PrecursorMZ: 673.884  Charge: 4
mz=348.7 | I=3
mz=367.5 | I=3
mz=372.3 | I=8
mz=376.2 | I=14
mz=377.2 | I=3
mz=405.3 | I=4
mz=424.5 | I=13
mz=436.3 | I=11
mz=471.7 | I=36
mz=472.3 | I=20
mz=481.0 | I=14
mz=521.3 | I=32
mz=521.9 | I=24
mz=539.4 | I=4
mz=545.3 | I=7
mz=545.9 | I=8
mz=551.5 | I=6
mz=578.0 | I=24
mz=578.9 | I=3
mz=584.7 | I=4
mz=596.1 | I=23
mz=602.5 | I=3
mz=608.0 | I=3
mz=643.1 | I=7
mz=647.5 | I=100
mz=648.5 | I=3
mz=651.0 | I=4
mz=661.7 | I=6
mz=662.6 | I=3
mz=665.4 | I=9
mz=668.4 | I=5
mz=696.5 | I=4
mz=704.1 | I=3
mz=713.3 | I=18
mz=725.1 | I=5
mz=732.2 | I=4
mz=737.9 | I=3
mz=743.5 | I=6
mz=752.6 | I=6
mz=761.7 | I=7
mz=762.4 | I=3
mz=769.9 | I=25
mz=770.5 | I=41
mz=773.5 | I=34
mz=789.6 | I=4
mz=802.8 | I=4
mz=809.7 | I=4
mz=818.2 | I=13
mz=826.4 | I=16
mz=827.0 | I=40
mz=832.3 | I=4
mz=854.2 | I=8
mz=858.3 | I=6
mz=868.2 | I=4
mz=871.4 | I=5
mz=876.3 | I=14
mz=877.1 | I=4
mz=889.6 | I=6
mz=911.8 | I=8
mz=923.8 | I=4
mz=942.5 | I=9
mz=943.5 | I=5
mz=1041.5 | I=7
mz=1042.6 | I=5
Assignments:
372.3	b5++
376.2	y1+
377.2	y1+ isotope
424.5	y3++
436.3	b6++
481.0	y4++
521.3	b8++
539.4	b3-H2O+
578.0	b9++
596.1	y6++
769.9	y9++
826.4	y10++
871.4	b6+
876.3	y11++
911.8	y12++
942.5	b7+
943.5	b7+ isotope
1041.5	b8+
1042.6	b8+ isotope
Peptide candidates:
#1 [+229.1629]-TPEDAQAVINAYTEINK[+229.1629]K[+229.1629], 99%
Modifications: a TMT 6/10/11-plex tag on the N-terminus, a TMT 6/10/11-plex tag on K17 and a TMT 6/10/11-plex tag on K18; Backbone bonds with an ion: 9 of 17; Source protein: La-related protein 7 (LARP7, Q4G0J3); Location: 499-516; Precursor neutral mass: 2691.507 Da; Residues whose order the peaks leave open: T1-A5, N10-Y12, T13-E14, N16-K17

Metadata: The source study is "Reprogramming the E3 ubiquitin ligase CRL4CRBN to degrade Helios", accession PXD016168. Source species: Homo sapiens. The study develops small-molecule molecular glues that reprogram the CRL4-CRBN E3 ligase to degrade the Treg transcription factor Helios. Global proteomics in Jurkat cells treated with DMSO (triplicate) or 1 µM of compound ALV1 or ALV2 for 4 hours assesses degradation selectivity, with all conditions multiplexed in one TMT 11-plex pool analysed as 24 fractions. Digestion was done with trypsin. Spectra were acquired by CID fragmentation; the instrument was Orbitrap Fusion Lumos. Fragment tolerance: 0.5 m/z.